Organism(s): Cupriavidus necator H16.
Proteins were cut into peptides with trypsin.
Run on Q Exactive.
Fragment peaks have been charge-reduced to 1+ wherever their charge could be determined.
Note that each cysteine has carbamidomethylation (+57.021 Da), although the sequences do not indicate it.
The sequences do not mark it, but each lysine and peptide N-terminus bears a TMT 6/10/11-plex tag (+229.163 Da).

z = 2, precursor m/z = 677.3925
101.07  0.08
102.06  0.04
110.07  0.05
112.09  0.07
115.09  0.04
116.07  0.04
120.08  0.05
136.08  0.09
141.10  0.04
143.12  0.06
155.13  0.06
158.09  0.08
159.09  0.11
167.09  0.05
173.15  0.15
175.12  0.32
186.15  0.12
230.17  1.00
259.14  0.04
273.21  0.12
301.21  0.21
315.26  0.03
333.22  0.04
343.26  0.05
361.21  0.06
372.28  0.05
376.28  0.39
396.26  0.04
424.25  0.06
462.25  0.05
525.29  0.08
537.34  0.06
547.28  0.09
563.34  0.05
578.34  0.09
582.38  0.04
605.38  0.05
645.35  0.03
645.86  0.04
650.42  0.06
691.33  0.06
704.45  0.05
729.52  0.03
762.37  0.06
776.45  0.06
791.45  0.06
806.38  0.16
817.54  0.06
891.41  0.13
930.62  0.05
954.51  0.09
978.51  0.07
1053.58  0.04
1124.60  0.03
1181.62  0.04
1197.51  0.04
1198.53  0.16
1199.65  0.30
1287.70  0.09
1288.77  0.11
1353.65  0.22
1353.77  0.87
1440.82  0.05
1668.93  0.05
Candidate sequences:
* AVYNVSDK (prob. 98%)
Modified residues: only the fixed ones
Formula: C55[13C]8H102N12[15N]2O18
Calculated mass: 1352.7706 Da
Error: -0.1 ppm
Backbone bonds with an ion: 5 of 7
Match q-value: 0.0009
Species: Cupriavidus necator
Precursor neutral mass: 1352.770 Da
Labelled peaks: 136.08: imm Y | 230.17: tag ion | 273.21: a1 | 301.21: b1 | 372.28: a2 | 376.28: y1 | 563.34: b3 | 578.34: y3 | 776.45: b5 | 791.45: y5 | 954.51: y6 | 978.51: b7 | 1053.58: y7